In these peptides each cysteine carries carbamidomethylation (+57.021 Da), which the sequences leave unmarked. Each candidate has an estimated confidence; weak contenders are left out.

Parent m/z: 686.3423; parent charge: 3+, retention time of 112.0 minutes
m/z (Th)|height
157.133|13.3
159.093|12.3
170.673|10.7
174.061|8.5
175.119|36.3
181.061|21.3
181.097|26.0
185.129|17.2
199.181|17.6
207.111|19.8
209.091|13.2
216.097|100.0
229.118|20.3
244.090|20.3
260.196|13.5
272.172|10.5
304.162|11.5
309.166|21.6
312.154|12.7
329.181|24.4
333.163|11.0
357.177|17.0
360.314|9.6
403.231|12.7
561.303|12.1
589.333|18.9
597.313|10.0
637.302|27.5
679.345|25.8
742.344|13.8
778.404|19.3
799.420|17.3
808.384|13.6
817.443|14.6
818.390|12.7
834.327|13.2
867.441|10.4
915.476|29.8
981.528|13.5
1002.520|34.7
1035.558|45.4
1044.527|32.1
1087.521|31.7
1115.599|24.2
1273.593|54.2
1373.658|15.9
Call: SQLLDQVWGDHVFVEER [0.98]
Modifications: none; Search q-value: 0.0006; Source protein: Phosphate regulon transcriptional regulatory protein PhoB (phoB, Q1LLB7); Residues: 181-197
Ion assignments: 159.09 imm(W), 175.12 y1, 216.10 b2, 229.12 int. LD, 304.16 y2, 312.15 b3-NH3, 329.18 b3, 357.18 int. LDQ, 637.30 y10²⁺, 679.35 y5, 742.34 y12-NH3²⁺, 778.40 y6, 808.38 y13²⁺, 915.48 y7, 1087.52 y9, 1273.59 y10

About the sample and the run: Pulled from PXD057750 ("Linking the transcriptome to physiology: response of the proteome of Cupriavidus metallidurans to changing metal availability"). Taxonomy: Cupriavidus metallidurans CH34. The sample: medium: Tris-buffered mineral salt medium with sodium gluconate. Protease for the digest: trypsin. Instrument and fragmentation method: Orbitrap Exploris 480, HCD.